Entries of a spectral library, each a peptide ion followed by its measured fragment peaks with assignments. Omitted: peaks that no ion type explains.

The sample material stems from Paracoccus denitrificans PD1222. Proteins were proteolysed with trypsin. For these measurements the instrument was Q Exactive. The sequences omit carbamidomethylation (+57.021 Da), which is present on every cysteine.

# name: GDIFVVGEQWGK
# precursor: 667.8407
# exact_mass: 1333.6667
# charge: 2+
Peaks
    101.071 15 (Imm-Q)
    102.056 6 (Imm-E)
    120.081 51 (Imm-F)
    129.102 29 (y1-H2O)
    130.087 8 (y1-NH3)
    147.113 13 (y1)
    159.092 6 (Imm-W)
    173.056 8 (b2)
    186.124 8 (y2-H2O)
    187.072 9 (int(GE))
    199.145 6 (int(VV))
    204.135 29 (y2)
    219.149 32 (int(FV-CO))
    233.165 18 (int(IF-CO))
    247.144 25 (int(FV))
    258.109 6 (int(EQ))
    258.145 21 (a3)
    261.160 26 (int(IF))
    286.140 96 (b3)
    315.130 21 (int(GEQ))
    360.227 10 (int(IFV))
    385.206 5 (int(VVGE))
    390.214 51 (y3)
    405.214 19 (a4)
    414.199 10 (int(VGEQ))
    433.208 32 (b4)
    500.261 7 (y4-H2O)
    501.248 8 (y4-NH3)
    504.283 13 (a5)
    518.271 14 (y4)
    532.277 21 (b5)
    647.320 10 (y5)
    704.337 79 (y6)
    803.404 100 (y7)
    902.473 44 (y8)
    1049.539 20 (y9)
Confidence: almost certain, 99%

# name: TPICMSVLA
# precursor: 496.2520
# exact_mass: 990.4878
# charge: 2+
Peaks
    70.066 10 (Imm-P)
    72.082 18 (Imm-V)
    86.097 100 (Imm-L/I)
    90.056 16 (y1)
    104.053 2 (Imm-M)
    133.043 1 (Imm-C(cam))
    183.150 2 (int(PI-CO))
    199.108 2 (b2)
    203.139 13 (y2)
    211.144 1 (int(PI))
    292.079 2 (int(CM))
    312.193 2 (b3)
    371.175 7 (int(PIC))
    472.223 4 (b4)
    502.216 3 (int(PICM))
    585.254 1 (b5-H2O)
    589.247 1 (int(PICMS))
    603.262 3 (b5)
    672.286 9 (b6-H2O)
    690.295 5 (b6)
    761.372 1 (a7)
    771.354 7 (b7-H2O)
    789.362 2 (b7)
Confidence: almost certain, 99%

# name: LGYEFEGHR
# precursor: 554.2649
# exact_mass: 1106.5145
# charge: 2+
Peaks
    84.045 2 (Imm-E-H2O)
    86.097 65 (Imm-L/I)
    102.056 5 (Imm-E)
    110.072 3 (Imm-H)
    120.081 3 (Imm-F)
    136.076 100 (Imm-Y)
    143.118 7 (a2)
    159.076 6 (int(EG-CO))
    171.113 12 (b2)
    175.119 20 (y1)
    187.072 10 (int(EG))
    193.097 14 (int(GY-CO))
    221.092 10 (int(GY))
    265.118 10 (int(YE-CO))
    277.119 3 (int(EF))
    293.113 11 (int(YE))
    312.179 5 (y2)
    323.158 2 (y5 2+)
    334.178 6 (b3)
    350.135 5 (int(GYE))
    352.173 2 (y3-NH3)
    369.200 21 (y3)
    378.675 5 (y6-H2O 2+)
    387.680 2 (y6 2+)
    435.225 2 (a4)
    463.216 1 (b4)
    469.212 6 (y7 2+)
    480.230 2 (y4-H2O)
    497.722 5 (y8 2+)
    498.242 16 (y4)
    628.288 2 (y5-NH3)
    645.311 43 (y5)
    756.343 5 (y6-H2O)
    774.354 31 (y6)
    937.418 11 (y7)
    977.421 1 (y8-NH3)
    994.438 25 (y8)
Confidence: almost certain, 99%